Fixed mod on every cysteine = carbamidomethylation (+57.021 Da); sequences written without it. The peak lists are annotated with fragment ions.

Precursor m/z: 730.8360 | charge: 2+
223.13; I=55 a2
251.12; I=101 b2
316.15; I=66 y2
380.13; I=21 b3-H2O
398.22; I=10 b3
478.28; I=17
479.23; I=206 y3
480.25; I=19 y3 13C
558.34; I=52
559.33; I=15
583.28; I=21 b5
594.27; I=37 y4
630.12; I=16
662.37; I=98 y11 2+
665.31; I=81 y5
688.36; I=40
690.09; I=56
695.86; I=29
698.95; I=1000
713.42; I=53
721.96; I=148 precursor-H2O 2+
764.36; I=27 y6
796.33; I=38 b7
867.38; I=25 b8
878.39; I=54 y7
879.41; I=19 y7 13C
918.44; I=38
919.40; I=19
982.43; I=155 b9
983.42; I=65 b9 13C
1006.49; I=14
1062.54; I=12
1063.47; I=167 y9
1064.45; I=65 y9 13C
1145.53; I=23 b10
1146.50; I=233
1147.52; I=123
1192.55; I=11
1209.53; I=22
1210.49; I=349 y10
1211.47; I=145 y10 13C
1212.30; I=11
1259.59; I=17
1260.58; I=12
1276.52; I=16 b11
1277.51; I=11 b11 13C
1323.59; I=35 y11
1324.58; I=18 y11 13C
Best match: HIM[+15.9949]GQNVADYMR[+10.0083] (0.99)
Modified residues: oxidation on M3 and a heavy SILAC label on R12; Molecular formula: C54[13C]6H95N15[15N]4O19S2; Theoretical neutral mass: 1459.6576 Da; Cleavages seen: 10 of 11; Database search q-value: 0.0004; Organism: Homo sapiens; Neutral mass: 1459.657 Da

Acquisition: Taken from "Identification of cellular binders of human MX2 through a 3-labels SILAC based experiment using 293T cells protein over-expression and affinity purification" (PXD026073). Material from Homo sapiens was analysed. Sample details: strain: 293T; material: cell lysate; extract: streptavidin affinity purification. Protein digestion was performed with trypsin. The mass spectrometer used for acquisition was LTQ Orbitrap Velos. Expect fragment mass errors of up to 0.5 m/z.